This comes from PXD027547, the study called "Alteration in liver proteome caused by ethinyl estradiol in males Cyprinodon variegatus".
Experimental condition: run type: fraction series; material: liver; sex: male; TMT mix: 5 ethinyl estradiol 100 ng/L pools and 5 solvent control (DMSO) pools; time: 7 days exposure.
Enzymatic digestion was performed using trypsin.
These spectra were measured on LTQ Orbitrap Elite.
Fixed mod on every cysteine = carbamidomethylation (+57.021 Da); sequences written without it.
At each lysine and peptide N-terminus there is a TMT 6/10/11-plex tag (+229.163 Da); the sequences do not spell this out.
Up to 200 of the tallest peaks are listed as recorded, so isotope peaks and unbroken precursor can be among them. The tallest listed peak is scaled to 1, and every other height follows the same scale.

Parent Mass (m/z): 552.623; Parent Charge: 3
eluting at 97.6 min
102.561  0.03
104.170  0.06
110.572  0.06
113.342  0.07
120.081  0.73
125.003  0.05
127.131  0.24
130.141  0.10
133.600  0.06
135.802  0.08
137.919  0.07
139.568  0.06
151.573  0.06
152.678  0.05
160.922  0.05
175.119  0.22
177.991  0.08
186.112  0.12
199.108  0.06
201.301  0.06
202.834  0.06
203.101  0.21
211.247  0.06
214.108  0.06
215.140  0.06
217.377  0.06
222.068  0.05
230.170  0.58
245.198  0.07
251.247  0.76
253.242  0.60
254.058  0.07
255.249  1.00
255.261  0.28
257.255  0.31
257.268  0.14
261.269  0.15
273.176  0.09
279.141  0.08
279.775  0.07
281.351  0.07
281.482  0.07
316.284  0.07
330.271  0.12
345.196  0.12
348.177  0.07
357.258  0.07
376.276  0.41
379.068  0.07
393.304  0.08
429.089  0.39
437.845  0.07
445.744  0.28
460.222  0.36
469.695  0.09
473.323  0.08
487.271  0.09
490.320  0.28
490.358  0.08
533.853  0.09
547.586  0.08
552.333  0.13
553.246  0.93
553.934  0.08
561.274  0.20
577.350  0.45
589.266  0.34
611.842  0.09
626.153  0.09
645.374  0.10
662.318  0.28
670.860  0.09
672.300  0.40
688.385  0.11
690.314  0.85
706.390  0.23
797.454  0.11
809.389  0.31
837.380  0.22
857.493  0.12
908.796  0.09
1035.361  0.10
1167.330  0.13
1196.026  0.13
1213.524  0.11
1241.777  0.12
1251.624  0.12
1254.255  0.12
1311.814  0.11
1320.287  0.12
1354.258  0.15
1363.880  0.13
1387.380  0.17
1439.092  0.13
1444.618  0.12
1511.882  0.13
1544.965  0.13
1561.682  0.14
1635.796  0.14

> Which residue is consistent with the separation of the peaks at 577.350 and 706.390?
The two peaks differ by 129.040; this matches glutamate (E), residue mass 129.043.

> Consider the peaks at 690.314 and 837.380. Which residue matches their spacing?
gap=147.066; residue=phenylalanine (F); residue mass=147.068

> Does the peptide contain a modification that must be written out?
No, nothing to report.

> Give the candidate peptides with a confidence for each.
DDETFIESNK, 99%

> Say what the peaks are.
120.081 Imm-F; 127.131 reporter ion; 130.141 reporter ion; 230.170 whole tag; 345.196 b1; 376.276 y1; 460.222 b2; 490.320 y2; 561.274 a3; 577.350 y3; 589.266 b3; 662.318 a4; 672.300 b4-H2O; 688.385 y4-H2O; 690.314 b4; 706.390 y4; 809.389 a5; 837.380 b5